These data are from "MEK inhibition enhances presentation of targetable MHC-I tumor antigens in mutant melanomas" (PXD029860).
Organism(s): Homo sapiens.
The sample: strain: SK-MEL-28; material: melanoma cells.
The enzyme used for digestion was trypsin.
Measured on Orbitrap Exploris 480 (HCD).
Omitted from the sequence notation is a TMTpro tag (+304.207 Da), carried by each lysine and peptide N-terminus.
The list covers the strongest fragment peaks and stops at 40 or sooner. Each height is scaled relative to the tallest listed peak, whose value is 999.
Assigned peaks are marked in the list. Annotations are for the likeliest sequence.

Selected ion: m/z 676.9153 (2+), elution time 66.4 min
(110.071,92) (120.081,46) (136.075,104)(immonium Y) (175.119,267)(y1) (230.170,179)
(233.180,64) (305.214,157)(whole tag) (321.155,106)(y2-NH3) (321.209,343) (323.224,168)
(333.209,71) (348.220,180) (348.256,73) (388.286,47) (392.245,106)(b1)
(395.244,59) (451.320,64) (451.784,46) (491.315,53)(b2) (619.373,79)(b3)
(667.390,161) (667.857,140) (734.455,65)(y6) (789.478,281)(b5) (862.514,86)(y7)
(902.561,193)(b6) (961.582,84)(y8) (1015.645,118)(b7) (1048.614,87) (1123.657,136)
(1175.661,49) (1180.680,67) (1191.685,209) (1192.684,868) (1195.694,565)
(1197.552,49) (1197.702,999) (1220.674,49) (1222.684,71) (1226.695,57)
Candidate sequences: {"SVQGIIIYR": "99%"}
Mass error: +0.9 ppm
Share of listed intensity explained: 26%
Bonds covered: 7 of 8
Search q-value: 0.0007
Cleavage: one end was not made by the enzyme
Order not fixed by the main ion series: G4-I5